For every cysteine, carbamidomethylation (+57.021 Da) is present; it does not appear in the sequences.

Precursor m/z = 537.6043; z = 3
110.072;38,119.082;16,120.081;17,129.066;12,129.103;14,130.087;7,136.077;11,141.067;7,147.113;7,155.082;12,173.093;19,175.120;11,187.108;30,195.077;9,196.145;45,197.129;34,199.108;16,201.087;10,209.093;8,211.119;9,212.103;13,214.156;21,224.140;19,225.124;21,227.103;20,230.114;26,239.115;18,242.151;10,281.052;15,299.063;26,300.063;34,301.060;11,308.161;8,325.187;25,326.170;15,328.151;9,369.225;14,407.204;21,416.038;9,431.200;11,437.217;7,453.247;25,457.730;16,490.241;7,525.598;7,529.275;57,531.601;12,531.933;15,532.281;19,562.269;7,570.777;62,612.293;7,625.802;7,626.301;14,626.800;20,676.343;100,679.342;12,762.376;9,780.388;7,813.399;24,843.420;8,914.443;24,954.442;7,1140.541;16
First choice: QLTQPETHFGREPA [high, 99%]
Modifications: none
Monoisotopic mass: 1609.7849 Da
Intensity explained: 62%
Backbone bonds with an ion: 7 of 13
Order not fixed by the main ion series: Q1-L2, T3-Q4, P5-E6, G10-E12, P13-A14
Explained peaks:
110.072,Imm-H
120.081,Imm-F
187.108,y2
199.108,PE-CO internal
209.093,PE-H2O internal
211.119,TH-CO internal
212.103,TQ-H2O internal
214.156,a2
224.140,b2-H2O
225.124,b2-NH3
227.103,PE internal
230.114,TQ internal
239.115,TH internal
242.151,b2
325.187,b3-H2O
326.170,b3-NH3
328.151,PET internal
407.204,y7²⁺
453.247,b4-H2O
457.730,y8²⁺
490.241,FGRE internal
529.275,y5
531.601,prec-H2O³⁺
531.933,prec-NH3³⁺
562.269,y10-NH3²⁺
570.777,y10²⁺
625.802,y11-H2O²⁺
676.343,y6
679.342,b6-H2O
780.388,b7-H2O
813.399,y7
914.443,y8
1140.541,y10

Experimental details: The biological material was derived from Homo sapiens. Tandem mass spectra were obtained by HCD.